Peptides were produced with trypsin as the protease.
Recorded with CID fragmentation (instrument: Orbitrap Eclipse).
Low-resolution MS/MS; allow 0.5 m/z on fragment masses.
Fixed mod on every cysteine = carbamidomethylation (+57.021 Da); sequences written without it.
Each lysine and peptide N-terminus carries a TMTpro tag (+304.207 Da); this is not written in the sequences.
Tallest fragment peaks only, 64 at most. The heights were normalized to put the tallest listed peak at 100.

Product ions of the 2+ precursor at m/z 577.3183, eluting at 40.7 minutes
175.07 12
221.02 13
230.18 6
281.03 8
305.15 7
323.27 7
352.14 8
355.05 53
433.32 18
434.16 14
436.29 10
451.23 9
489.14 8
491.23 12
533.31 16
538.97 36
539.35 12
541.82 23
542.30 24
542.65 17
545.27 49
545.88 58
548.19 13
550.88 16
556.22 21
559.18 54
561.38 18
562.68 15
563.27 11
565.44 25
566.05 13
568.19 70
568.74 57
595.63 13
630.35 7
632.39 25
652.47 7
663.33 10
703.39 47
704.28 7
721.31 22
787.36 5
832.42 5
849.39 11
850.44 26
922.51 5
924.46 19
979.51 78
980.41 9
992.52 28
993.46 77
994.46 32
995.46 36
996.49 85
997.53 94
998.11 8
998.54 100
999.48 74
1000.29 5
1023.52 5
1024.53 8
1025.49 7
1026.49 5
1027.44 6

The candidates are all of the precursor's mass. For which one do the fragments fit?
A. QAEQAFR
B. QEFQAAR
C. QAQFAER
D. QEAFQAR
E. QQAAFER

Select E (QQAAFER). Series b and y, matched ions: 5 for A, 5 for B, 6 for C, 5 for D and 9 for E.

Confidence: very high, 98%
Ion assignments:
- 175.07: y1
- 433.32: b1
- 451.23: y3
- 533.31: a2
- 561.38: b2
- 568.19: p-H2O^2+
- 632.39: b3
- 703.39: b4
- 721.31: y6
- 832.42: b5-H2O
- 850.44: b5
- 979.51: b6
- 980.41: b6 isotope